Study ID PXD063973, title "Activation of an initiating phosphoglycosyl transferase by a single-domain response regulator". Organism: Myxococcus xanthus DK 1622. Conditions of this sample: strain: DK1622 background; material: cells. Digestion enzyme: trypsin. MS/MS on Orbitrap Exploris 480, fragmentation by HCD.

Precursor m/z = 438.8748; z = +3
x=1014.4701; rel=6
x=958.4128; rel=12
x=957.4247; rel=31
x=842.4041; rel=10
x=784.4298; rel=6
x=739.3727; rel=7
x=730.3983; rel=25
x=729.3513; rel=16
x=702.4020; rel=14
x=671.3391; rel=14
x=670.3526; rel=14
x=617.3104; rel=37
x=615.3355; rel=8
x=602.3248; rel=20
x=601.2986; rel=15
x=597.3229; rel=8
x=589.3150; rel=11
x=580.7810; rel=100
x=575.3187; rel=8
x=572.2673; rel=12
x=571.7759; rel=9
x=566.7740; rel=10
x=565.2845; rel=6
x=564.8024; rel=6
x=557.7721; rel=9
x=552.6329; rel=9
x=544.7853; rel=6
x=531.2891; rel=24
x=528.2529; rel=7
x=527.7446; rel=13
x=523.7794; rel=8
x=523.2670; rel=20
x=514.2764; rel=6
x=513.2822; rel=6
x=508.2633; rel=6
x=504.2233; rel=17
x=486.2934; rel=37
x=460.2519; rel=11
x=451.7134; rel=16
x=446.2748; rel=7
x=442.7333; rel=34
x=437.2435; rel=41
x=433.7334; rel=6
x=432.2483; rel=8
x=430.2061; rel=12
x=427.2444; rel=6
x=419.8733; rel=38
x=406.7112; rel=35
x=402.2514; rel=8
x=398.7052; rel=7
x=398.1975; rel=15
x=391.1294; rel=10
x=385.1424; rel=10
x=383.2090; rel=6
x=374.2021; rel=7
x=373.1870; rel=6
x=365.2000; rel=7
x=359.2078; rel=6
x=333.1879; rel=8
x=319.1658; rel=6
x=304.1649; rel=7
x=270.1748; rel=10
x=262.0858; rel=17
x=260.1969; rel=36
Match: (-17.03)-QDGFTEDHKVR
Posterior probability: 0.90
Mods: cyclisation to pyroglutamate on the N-terminus
Formula: C56H83N17O20
Calculated mass: 1313.6000 Da
Bond coverage: 3 of 10
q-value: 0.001
Species: Myxococcus xanthus
Order taken from the database: Q1-D2, G3-F4, T5-D7, H8-R11
Interpreted peaks: 270.17 is y4++, 383.21 is y6-H2O++, 433.73 is y7-H2O++, 442.73 is y7++, 544.79 is y9++